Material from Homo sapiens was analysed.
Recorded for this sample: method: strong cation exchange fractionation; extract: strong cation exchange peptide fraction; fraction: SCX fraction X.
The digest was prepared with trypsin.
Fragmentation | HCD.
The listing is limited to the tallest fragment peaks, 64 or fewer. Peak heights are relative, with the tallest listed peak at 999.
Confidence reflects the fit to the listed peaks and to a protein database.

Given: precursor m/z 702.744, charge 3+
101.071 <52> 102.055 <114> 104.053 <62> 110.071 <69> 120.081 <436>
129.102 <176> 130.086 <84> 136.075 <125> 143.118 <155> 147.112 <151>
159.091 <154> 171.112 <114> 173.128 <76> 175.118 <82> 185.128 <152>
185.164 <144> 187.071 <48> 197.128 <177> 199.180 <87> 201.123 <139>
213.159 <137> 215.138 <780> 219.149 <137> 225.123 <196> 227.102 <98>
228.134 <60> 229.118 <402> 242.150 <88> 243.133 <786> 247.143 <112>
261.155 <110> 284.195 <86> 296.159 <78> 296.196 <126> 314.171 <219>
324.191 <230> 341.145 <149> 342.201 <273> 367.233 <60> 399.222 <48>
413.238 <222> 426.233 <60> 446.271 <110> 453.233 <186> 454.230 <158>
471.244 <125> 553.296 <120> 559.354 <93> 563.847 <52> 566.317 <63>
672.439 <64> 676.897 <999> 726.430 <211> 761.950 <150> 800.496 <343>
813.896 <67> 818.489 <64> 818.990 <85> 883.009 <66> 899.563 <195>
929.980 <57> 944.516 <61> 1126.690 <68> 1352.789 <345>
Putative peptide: ELVEIAVPENLVGAILGKGGK (confidence 99%)
Mods: none
Molecular formula: C95H164N24O29
Calculated mass: 2105.2096 Da
Share of listed intensity explained: 82%
Backbone bonds with an ion: 14 of 20
Source protein: RNA-binding protein Nova-2 (NOVA2, Q9UNW9)
Species: Homo sapiens
Measured neutral mass: 2105.210 Da
Order not fixed by the main ion series: E1-L2, P8-E9, N10-L11, G13-A14, G17-K18
Annotated peaks:
102.055 → a(1)
129.102 → y(1)-H2O
130.086 → y(1)-NH3
143.118 → internal AV-CO
147.112 → y(1)
171.112 → internal AV
185.128 → internal IA
185.164 → internal LV-CO
197.128 → internal VP
201.123 → internal VE-CO
213.159 → internal LV
215.138 → a(2)
225.123 → b(2)-H2O
227.102 → internal PE
228.134 → internal NL
229.118 → internal VE
242.150 → internal GAI
243.133 → b(2)
261.155 → y(3)
284.195 → internal IAV
296.159 → internal EIA-H2O
314.171 → internal EIA
324.191 → b(3)-H2O
341.145 → internal PEN
342.201 → b(3)
413.238 → internal VEIA
446.271 → y(5)
453.233 → b(4)-H2O
454.230 → internal PENL
471.244 → b(4)
553.296 → internal PENLV
559.354 → y(6)
563.847 → y(12)^2
566.317 → b(5)-H2O
672.439 → y(7)
676.897 → y(14)^2
726.430 → y(15)^2
761.950 → y(16)^2
800.496 → y(9)
818.489 → y(17)^2
818.990 → y(17)^2+i
883.009 → y(18)^2
899.563 → y(10)
1126.690 → y(12)
1352.789 → y(14)